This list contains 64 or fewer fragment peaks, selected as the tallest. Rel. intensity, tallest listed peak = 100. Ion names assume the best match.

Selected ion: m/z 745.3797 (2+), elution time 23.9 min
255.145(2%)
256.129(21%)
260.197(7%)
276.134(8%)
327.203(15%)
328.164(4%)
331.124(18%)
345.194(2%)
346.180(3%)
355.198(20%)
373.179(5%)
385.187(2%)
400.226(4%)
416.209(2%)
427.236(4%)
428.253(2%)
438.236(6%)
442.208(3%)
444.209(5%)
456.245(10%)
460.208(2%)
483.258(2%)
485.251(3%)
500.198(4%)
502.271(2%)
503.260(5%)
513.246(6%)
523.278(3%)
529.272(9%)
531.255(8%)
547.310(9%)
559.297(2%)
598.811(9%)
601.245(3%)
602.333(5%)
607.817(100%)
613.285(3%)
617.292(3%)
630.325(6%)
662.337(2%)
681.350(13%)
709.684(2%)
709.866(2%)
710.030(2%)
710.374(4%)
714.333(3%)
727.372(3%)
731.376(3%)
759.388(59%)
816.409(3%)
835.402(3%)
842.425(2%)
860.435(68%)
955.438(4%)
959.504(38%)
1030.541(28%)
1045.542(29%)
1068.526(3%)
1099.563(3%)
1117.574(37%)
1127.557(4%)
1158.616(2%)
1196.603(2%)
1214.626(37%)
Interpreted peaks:
| m/z | ion |
|---|---|
| 607.817 | y_12²⁺ |
| 860.435 | y_8 |
| 759.388 | y_7 |
| 959.504 | y_9 |
| 1117.574 | y_11 |
| 1214.626 | y_12 |
| 1030.541 | y_10 |
| 256.129 | int(PSA) |
| 355.198 | int(PSAV) |
| 681.350 | y_13²⁺ |
| 456.245 | int(PSAVT) |
| 598.811 | y_12-H2O²⁺ |
| 547.310 | y_5 |
| 531.255 | b_6 |
| 276.134 | b_3 |
| 260.197 | y_2 |
| 630.325 | b_7 |
| 513.246 | b_6-H2O |
| 602.333 | a_7 |
| 503.260 | a_6 |
| 500.198 | int(PDSAE) |
| 613.285 | int(PDSAEL) |
| 442.208 | b_5-H2O |
| 1099.563 | y_11-H2O |
| 731.376 | b_8 |
| 662.337 | y_6 |
| 709.866 | y_14²⁺ |
| 842.425 | y_8-H2O |
Proposed peptide: AGFPSAVTPDSAELK 99%
Modifications: none
Calculated mass: 1488.7460 Da
Share of listed intensity explained: 75%
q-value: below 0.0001
Taxon: Myxococcus xanthus
Measured neutral mass: 1488.745 Da

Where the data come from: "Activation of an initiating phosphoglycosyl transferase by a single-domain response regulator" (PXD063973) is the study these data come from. Sample from Myxococcus xanthus DK 1622. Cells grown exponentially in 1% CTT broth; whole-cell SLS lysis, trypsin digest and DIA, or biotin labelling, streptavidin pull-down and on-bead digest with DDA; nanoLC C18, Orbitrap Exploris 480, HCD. The digesting enzyme was trypsin. MS2 spectra: HCD, acquired on Orbitrap Exploris 480.